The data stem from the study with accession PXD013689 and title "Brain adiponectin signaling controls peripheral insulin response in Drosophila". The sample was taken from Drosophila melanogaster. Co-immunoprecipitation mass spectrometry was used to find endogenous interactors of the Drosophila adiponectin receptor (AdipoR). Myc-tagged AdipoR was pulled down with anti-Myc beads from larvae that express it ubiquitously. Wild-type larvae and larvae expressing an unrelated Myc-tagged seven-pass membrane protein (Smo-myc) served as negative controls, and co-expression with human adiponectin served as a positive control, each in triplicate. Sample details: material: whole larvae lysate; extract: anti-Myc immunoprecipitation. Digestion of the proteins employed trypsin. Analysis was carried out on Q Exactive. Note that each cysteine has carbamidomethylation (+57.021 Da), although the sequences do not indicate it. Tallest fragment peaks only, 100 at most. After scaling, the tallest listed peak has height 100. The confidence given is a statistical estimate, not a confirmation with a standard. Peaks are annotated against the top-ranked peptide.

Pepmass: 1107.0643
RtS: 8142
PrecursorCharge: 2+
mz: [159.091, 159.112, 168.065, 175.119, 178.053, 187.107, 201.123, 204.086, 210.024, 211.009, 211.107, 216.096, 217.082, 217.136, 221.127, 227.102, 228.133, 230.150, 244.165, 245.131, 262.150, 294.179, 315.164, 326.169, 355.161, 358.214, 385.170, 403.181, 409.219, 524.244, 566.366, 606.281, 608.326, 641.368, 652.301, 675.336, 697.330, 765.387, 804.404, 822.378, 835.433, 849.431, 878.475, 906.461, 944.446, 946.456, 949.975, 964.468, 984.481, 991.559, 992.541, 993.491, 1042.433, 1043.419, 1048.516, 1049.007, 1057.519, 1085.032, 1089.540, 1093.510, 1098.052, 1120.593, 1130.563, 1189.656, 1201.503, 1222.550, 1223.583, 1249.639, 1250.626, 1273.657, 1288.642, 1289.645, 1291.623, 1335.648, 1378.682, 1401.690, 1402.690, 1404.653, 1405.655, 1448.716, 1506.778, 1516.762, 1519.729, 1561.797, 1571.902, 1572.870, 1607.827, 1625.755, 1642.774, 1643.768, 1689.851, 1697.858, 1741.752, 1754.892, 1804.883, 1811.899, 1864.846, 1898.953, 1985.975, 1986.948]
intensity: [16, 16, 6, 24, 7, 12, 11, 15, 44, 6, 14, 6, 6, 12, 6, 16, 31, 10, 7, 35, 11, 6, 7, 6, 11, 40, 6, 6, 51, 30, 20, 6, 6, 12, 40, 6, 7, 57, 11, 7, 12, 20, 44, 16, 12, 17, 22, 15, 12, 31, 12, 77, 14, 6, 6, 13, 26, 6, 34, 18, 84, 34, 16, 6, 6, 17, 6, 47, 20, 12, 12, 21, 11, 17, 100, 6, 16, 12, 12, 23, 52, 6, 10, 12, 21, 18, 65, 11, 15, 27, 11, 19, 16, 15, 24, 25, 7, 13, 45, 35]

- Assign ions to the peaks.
  175.119 -> y1; 211.107 -> b2-NH3; 216.096 -> internal-QS; 228.133 -> b2; 230.150 -> internal-TK; 262.150 -> y2; 315.164 -> b3; 385.170 -> b4-NH3; 409.219 -> y3; 524.244 -> y4; 606.281 -> b6; 652.301 -> y5; 765.387 -> y6; 804.404 -> y13++; 835.433 -> b8; 878.475 -> y7; 906.461 -> y15++; 946.456 -> b9-H2O; 949.975 -> y16++; 964.468 -> b9; 984.481 -> y17-H2O++; 991.559 -> y8; 993.491 -> y17++; 1048.516 -> y18-H2O++; 1049.007 -> y18-NH3++; 1057.519 -> y18++; 1093.510 -> b10; 1098.052 -> prec-H2O++; 1120.593 -> y9; 1222.550 -> b11; 1249.639 -> y10; 1335.648 -> b12; 1378.682 -> y11; 1448.716 -> b13; 1506.778 -> y12; 1561.797 -> b14; 1607.827 -> y13; 1689.851 -> b15; 1754.892 -> y14; 1804.883 -> b16; 1811.899 -> y15; 1898.953 -> y16; 1985.975 -> y17

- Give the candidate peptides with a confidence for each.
  VQSSGFTKEEELLLQDFSR
Estimated confidence: probable, 90%
Next best: none

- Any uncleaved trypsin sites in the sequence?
  Missed after K8; count 1.

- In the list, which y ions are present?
  y1, y2, y3, y4, y5, y6, y7, y8, y9, y10, y11, y12, y13, y14, y15, y16, y17 and y18.

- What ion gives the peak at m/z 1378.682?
  The identity of the m/z 1378.682 peak is y11: the last 11 residues (EEELLLQDFSR), charge 1+.

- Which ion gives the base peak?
  It is y11 at m/z 1378.682: the last 11 residues (EEELLLQDFSR), charge 1+.